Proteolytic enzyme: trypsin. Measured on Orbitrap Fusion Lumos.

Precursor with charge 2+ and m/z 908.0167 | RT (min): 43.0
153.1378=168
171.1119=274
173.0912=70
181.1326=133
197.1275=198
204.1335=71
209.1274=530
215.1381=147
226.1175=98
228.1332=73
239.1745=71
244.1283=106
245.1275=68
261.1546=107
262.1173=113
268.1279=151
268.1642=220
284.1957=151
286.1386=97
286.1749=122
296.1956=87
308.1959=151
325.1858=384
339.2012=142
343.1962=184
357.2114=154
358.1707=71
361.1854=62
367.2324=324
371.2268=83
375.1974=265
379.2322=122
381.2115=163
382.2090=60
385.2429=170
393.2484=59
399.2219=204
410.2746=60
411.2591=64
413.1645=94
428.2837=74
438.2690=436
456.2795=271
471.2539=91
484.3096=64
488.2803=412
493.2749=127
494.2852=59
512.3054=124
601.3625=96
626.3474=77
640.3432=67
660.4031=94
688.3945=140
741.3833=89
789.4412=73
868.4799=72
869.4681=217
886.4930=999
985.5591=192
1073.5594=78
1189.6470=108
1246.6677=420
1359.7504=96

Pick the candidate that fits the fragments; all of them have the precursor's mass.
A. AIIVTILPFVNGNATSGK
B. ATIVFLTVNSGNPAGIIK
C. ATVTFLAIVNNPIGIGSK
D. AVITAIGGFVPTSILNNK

AVITAIGGFVPTSILNNK (D).

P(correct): 99%
Interpreted peaks: 261.1546 y(2), 375.1974 y(3), 488.2803 y(4), 601.3625 y(5), 688.3945 y(6), 789.4412 y(7), 886.4930 y(8), 985.5591 y(9), 1189.6470 y(11), 1246.6677 y(12), 1359.7504 y(13), 171.1119 b(2), 284.1957 b(3), 385.2429 b(4), 456.2795 b(5), 244.1283 y(2)-17, 358.1707 y(3)-17, 471.2539 y(4)-17, 868.4799 y(8)-18, 869.4681 y(8)-17, 367.2324 b(4)-18, 438.2690 b(5)-18, 428.2837 a(5), 173.0912 int(TA), 197.1275 int(VP), 215.1381 int(IT), 228.1332 int(LN), 262.1173 int(GGF), 268.1279 int(PTS-18), 268.1642 int(ITA-18), 286.1386 int(PTS), 286.1749 int(ITA), 343.1962 int(TAIG), 361.1854 int(GGFV), 399.2219 int(PTSI), 512.3054 int(PTSIL), 626.3474 int(PTSILN)